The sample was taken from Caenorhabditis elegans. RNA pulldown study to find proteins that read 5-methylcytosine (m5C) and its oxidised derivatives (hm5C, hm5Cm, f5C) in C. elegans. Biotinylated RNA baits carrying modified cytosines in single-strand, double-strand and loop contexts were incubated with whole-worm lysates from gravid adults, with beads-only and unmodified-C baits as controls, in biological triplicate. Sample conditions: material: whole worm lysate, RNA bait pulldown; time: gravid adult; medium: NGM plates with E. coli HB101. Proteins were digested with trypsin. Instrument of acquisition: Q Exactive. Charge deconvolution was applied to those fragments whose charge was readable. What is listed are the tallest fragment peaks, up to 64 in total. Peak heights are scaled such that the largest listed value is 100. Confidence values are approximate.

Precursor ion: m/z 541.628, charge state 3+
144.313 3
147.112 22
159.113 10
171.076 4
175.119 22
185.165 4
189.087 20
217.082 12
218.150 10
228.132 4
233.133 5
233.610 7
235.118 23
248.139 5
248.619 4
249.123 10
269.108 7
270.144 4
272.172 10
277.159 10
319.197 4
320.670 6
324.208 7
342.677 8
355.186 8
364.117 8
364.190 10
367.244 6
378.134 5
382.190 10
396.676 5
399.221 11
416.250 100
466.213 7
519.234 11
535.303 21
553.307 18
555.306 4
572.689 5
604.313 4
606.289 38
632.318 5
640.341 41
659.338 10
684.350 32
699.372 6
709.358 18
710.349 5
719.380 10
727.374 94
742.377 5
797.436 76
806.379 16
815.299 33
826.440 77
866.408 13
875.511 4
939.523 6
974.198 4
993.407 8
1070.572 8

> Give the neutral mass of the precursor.
Neutral mass: 1621.862 Da; formula: (m/z − 1.00728) × 3.

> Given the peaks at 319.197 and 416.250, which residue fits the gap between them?
Gap of 97.053 observed, consistent with residue mass 97.053 for proline (P).

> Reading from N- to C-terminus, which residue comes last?
The residue is lysine (K).

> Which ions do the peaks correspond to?
mz,ion
147.112,y1
175.119,b3-H2O²⁺
218.150,y2
235.118,internal HP
269.108,internal MH
270.144,internal PTA
277.159,y5²⁺
319.197,y3
320.670,b6²⁺
342.677,y6²⁺
355.186,b7-H2O²⁺
364.190,b7²⁺
367.244,b3
382.190,internal IMH
399.221,y7²⁺
416.250,y4
535.303,y5-H2O
553.307,y5
604.313,b11²⁺
640.341,b6
684.350,y6
709.358,b7-H2O
710.349,b7-NH3
727.374,b7
797.436,y7
826.440,b8
939.523,b9
1070.572,b10

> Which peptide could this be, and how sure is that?
1) RPISADSVIMHPTAK: 0.99

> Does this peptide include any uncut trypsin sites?
No missed cleavages.

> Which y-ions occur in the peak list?
y1, y2, y3, y4, y5, y6 and y7.